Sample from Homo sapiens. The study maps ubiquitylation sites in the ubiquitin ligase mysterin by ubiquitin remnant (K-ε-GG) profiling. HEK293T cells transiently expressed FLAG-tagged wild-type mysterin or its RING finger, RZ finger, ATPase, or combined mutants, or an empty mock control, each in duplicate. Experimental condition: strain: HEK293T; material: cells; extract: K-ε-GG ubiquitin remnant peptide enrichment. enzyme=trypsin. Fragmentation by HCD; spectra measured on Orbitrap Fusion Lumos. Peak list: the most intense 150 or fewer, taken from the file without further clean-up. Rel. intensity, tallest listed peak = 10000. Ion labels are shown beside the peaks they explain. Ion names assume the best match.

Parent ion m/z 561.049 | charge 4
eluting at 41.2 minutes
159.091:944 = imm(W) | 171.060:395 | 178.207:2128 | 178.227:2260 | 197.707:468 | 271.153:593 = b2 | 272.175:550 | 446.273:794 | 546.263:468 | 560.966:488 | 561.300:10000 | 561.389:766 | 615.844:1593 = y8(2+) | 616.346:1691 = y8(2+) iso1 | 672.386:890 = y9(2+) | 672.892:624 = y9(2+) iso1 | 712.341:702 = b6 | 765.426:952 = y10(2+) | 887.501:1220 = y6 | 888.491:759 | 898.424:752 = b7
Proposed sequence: RNPDTQWITK(+114.04)PVHK(+114.04)HR - low
Observed mass: 2240.167 Da